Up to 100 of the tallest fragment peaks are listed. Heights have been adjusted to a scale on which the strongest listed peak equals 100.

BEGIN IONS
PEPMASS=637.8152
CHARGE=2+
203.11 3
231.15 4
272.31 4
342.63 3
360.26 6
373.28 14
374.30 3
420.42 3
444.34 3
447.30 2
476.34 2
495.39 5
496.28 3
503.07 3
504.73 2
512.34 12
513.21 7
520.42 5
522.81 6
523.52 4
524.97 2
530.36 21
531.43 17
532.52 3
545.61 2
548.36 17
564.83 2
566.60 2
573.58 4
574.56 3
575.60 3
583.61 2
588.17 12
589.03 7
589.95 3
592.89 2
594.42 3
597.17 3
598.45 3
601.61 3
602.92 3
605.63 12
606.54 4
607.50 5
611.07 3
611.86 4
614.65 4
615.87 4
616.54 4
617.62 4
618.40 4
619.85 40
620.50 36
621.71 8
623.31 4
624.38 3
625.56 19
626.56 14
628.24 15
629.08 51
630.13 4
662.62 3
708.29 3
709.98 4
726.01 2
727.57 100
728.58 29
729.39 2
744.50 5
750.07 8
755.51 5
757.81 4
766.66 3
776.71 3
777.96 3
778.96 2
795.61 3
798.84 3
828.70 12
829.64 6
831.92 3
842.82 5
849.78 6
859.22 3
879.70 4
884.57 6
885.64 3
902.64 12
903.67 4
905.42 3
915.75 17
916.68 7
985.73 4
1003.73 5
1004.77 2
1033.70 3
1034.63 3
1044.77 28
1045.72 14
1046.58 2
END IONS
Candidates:
- TEESTPVSATPR: 0.99
Formula: C52H87N15O22
Calculated mass: 1273.6150 Da
Precursor error: +0.7 ppm
Matched intensity: 48%
Observed mass: 1273.616 Da
Fragment matches: 272.31 = y2+ | 360.26 = b3+ | 373.28 = y3+ | 374.30 = y3+ 13C | 444.34 = y4+ | 447.30 = b4+ | 520.42 = a5+ | 530.36 = b5-H2O+ | 548.36 = b5+ | 629.08 = p-H2O++ | 727.57 = y7+ | 728.58 = y7+ 13C | 744.50 = b7+ | 828.70 = y8+ | 829.64 = y8+ 13C | 884.57 = b9-H2O+ | 885.64 = b9-H2O+ 13C | 902.64 = b9+ | 903.67 = b9+ 13C | 915.75 = y9+ | 916.68 = y9+ 13C | 1003.73 = b10+ | 1004.77 = b10+ 13C | 1044.77 = y10+ | 1045.72 = y10+ 13C

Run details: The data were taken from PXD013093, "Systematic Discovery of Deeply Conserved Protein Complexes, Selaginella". organism=Selaginella moellendorffii. Enzymatic digestion was performed using trypsin. MS/MS acquired on Orbitrap Fusion Lumos. Fragment m/z values are accurate only to about 0.5.